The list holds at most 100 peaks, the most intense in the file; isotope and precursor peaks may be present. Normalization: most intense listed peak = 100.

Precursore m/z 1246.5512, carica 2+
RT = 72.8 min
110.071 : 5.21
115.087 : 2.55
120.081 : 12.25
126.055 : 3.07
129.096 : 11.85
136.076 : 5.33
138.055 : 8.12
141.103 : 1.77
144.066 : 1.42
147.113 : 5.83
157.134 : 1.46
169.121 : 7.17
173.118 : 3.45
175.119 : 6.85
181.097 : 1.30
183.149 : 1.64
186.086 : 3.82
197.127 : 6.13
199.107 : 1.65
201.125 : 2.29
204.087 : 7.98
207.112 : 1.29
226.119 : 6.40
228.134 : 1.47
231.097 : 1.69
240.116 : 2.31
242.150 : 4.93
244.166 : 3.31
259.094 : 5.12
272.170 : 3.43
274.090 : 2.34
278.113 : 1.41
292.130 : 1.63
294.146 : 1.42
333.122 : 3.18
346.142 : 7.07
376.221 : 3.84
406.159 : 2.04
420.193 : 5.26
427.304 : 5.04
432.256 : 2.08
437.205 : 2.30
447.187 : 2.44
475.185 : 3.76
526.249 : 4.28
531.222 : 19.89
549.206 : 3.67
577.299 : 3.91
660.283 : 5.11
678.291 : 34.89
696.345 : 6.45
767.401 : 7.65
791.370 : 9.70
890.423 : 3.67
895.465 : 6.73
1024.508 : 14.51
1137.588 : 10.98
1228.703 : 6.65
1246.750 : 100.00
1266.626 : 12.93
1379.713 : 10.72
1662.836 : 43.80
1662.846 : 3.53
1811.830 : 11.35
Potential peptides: {"EEFSSTC[Methylthio]PADLEIEQAYTSVAR": "99%"}
PTMs: methylthio (MMTS) blocking on C7
Bond coverage: 12 of 21
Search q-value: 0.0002
Protein: Chloride intracellular channel protein (EOD39_7928, A0A662YYJ6)
Position in protein: 268-289
Measured neutral mass: 2491.088 Da
Order not shown by the fragments: S4-T6, P8-D10, A16-T18, S19-A21
Interpreted peaks:
* 120.081 = Imm-F
* 136.076 = Imm-Y
* 175.119 = y1
* 231.097 = a2
* 259.094 = b2
* 406.159 = b3
* 432.256 = y4
* 475.185 = b4-H2O
* 526.249 = internal PADLE
* 767.401 = y7
* 895.465 = y8
* 1024.508 = y9
* 1137.588 = y10
* 1266.626 = y11
* 1379.713 = y12
* 1662.836 = y15
* 1811.830 = y16

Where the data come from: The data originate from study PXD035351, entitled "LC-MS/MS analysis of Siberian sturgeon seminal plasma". The sample was taken from Acipenser baerii. Sample conditions: material: seminal plasma; treatment: LH-RH injection. Proteins were subjected to digestion with trypsin. Acquired on Orbitrap Exploris 480.